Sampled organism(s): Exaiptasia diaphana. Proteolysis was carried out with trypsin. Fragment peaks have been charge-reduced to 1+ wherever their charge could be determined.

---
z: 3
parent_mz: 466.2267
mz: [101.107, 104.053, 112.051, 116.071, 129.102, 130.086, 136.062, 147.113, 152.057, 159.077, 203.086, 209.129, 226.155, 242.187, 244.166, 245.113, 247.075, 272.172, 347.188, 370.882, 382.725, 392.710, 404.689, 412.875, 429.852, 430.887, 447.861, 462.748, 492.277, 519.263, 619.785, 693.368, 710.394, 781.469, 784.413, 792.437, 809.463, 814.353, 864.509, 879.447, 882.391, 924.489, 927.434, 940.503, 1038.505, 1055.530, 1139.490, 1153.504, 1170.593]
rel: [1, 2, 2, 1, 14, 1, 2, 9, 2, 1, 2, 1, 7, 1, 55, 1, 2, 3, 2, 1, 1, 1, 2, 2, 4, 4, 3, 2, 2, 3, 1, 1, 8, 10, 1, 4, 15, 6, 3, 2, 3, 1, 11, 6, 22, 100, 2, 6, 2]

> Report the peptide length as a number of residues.
Peptide length = 11 residues.

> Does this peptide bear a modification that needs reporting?
Yes, modified as follows: phosphorylation on S3.

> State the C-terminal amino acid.
Residue: lysine (K).

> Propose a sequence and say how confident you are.
KIS[Phospho]RNEVMDPK
ID confidence: very strong, 99%

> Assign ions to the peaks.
{"1055.530": "b9-H3PO4", "244.166": "y2", "809.463": "b7-H3PO4", "129.102": "y1-H2O", "147.113": "y1", "710.394": "b6-H3PO4", "226.155": "y2-H2O", "940.503": "b8-H3PO4", "1153.504": "b9", "404.689": "b6(2+)", "1170.593": "y10-H3PO4", "104.053": "imm M", "247.075": "int. MD", "130.086": "y1-NH3", "242.187": "b2", "101.107": "a1"}